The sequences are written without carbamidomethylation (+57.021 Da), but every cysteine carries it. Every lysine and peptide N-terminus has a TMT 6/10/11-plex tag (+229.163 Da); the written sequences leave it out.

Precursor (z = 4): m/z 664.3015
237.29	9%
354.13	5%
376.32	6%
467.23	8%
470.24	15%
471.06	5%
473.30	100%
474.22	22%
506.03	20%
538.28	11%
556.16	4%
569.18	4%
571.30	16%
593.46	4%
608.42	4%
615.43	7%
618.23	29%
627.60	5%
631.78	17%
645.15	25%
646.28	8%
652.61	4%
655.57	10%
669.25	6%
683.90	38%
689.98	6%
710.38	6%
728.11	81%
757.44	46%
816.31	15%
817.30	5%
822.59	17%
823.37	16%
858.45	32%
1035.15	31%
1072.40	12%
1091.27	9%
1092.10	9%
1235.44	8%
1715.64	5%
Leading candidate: DNDS(+79.97)ESDYMFMAPGAGAIPK (40%); alternatively DNDSES(+79.97)DYMFMAPGAGAIPK (25%); alternatively DNDSESDY(+79.97)MFMAPGAGAIPK (25%)
Positional isomers that this scan does not fully resolve.
Taxon: Homo sapiens
Fragment ions (first sequence):
  237.29 y(2) 2+
  376.32 y(1)
  470.24 y(8) 2+ or b(6)-H2O 2+
  473.30 y(2)
  474.22 y(2) isotope
  506.03 y(9) 2+
  556.16 b(3)-H2O
  571.30 y(10) 2+
  618.23 b(8) 2+
  645.15 y(11) 2+
  683.90 b(9) 2+
  710.38 y(12) 2+
  757.44 b(10) 2+
  822.59 b(11) 2+
  858.45 b(12) 2+
  1035.15 b(17) 2+
  1072.40 b(7)
  1091.27 b(19)-H3PO4 2+ or b(18) 2+
  1235.44 b(8)
  1715.64 b(12)

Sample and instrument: The sample was taken from Homo sapiens. Conditions of this sample: strain: HEK293T; material: cells; extract: phosphopeptide enrichment (Fe-NTA); fraction: 6. Enzymatic digestion was performed using trypsin. Tandem mass spectra were obtained on Orbitrap Fusion Lumos by means of CID fragmentation. Fragment m/z values are accurate only to about 0.5.